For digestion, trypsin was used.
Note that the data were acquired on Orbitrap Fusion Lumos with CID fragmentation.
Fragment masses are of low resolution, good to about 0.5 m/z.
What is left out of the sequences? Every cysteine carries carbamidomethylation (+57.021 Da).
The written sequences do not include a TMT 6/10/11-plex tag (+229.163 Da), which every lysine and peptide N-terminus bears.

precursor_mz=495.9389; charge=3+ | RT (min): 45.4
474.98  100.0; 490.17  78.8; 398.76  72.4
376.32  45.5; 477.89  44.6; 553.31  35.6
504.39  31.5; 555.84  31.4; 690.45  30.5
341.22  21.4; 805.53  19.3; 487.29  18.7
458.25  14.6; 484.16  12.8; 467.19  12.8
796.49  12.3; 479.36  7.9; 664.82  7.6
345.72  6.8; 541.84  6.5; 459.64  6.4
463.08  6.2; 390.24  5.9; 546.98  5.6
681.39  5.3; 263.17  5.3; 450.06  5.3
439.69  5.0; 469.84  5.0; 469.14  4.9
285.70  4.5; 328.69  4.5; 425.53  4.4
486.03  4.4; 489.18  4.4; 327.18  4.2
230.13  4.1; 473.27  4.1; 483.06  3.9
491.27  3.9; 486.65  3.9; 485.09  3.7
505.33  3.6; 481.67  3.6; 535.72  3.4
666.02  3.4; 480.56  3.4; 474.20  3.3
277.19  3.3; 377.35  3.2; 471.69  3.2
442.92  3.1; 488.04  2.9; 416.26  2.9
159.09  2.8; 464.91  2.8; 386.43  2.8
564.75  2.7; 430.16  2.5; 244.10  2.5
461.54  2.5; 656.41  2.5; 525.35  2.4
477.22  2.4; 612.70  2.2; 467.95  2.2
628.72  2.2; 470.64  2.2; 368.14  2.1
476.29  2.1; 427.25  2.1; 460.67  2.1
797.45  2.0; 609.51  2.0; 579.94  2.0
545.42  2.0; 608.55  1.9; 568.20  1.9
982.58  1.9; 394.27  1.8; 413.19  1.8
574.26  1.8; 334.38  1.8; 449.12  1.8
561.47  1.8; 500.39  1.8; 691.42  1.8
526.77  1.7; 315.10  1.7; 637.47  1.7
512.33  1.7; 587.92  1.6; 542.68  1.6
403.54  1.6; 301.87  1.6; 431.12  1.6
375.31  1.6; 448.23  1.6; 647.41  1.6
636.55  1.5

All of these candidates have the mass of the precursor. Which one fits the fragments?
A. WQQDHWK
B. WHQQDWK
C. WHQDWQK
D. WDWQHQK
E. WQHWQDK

C

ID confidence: firm
Matched peaks:
490.17: p-H2O^3
398.76: b4^2
376.32: y1
553.31: b2
504.39: y2
555.84: b6^2
690.45: y3
341.22: b3^2
805.53: y4
487.29: y2-NH3
458.25: y5-H2O^2
467.19: y5^2
796.49: b4
681.39: b3
505.33: y2 M+1
377.35: y1 M+1
416.26: b1
159.09: imm W
525.35: a2
797.45: b4 M+1
691.42: y3 M+1